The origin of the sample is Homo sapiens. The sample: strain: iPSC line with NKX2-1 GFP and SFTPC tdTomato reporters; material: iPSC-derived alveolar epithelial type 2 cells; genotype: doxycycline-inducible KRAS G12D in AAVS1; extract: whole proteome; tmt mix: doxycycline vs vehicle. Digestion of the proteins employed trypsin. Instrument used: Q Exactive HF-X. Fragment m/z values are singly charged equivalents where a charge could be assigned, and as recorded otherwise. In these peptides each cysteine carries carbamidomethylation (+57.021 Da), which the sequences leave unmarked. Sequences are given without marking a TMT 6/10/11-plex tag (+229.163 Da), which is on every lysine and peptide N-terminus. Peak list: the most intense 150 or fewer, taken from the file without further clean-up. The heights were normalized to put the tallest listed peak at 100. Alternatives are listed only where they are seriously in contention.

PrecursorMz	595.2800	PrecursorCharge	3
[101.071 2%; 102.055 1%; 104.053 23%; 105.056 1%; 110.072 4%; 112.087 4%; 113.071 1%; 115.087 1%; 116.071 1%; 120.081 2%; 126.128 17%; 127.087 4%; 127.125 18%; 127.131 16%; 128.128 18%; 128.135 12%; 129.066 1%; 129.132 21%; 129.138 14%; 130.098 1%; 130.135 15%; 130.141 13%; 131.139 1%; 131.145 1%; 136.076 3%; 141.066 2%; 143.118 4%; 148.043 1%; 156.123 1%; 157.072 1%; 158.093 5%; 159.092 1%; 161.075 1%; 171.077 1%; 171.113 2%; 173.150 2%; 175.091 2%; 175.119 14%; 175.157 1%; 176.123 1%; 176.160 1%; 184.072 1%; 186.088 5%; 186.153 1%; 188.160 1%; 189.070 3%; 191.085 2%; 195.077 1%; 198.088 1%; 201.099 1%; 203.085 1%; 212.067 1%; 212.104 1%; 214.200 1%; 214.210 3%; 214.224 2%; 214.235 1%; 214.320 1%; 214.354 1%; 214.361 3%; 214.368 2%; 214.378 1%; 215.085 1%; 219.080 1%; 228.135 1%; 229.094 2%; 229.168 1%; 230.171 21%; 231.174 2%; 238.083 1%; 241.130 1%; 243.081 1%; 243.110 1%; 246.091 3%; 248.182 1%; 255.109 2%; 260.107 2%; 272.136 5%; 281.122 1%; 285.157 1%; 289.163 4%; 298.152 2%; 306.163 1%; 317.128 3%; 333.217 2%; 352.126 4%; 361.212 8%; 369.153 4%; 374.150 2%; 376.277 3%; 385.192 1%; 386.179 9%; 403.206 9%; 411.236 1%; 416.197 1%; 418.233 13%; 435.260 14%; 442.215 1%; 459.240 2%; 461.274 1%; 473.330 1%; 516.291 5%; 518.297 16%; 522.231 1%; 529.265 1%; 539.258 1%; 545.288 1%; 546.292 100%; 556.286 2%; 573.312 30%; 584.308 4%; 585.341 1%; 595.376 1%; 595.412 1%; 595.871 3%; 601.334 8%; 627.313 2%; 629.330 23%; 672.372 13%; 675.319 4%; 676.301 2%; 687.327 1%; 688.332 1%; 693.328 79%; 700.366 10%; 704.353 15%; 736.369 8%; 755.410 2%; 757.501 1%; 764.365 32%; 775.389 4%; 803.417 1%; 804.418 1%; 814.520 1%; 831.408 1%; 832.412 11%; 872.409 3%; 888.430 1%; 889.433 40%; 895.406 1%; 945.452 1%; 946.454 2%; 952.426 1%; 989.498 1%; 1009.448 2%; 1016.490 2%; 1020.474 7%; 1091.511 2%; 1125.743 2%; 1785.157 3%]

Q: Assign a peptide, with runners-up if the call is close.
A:
- MGQM[Oxidation]AMGGAMGINNR [99%]

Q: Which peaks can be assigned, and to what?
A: 546.292 [b3], 693.328 [b4], 889.433 [y9], 764.365 [b5], 573.312 [y5], 104.053 [immonium M], 629.330 [b4-CH4SO], 230.171 [tag ion], 129.132 [reporter ion], 127.125 [reporter ion], 128.128 [reporter ion], 126.128 [reporter ion], 518.297 [a3], 127.131 [reporter ion], 704.353 [y6], 130.135 [reporter ion], 175.119 [y1], 129.138 [reporter ion], 130.141 [reporter ion], 418.233 [b2], 128.135 [reporter ion], 832.412 [y8], 700.366 [b5-CH4SO], 403.206 [y3], 386.179 [y3-NH3], 361.212 [b1], 736.369 [a5], 1020.474 [y10], 272.136 [y2-NH3], 516.291 [y4], 158.093 [y1-NH3], 186.088 [internal GQ], 775.389 [y7], 112.087 [immonium R-NH3], 143.118 [internal GI-CO], 675.319 [b4-H2O], 289.163 [y2], 189.070 [internal MG], 872.409 [y9-NH3], 246.091 [internal MGG], 317.128 [internal AMGG], 229.094 [internal NN], 171.113 [internal GI], 333.217 [a1], 1091.511 [y11], 101.071 [immonium Q], 556.286 [y5-NH3], 676.301 [b4-NH3], 1009.448 [b8], 175.091 [internal AM-CO], 260.107 [internal AMG], 191.085 [internal M[Oxidation]A-CO], 231.174 [tag ion M+1], 1016.490 [b9-CH4SO], 945.452 [b8-CH4SO], 285.157 [internal GIN], 228.135 [internal IN], 203.085 [internal AM], 105.056 [immonium M M+1], 131.139 [reporter ion], 176.123 [y1 M+1], 952.426 [b7], 129.066 [internal GA], 529.265 [b3-NH3], 831.408 [b6-CH4SO], 895.406 [b6], 219.080 [internal M[Oxidation]A], 687.327 [y6-NH3], 201.099 [internal NN-CO], 888.430 [b7-CH4SO], 416.197 [internal MGIN], 131.145 [reporter ion], 161.075 [internal MG-CO]

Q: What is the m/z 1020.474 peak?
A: The signal at m/z 1020.474 corresponds to y10, namely the last 10 residues (MGGAMGINNR), charge 1+.

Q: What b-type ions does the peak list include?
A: b1, b2, b3, b4, b5, b6, b7 and b8.

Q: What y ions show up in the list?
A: y1, y2, y3, y4, y5, y6, y7, y8, y9, y10 and y11.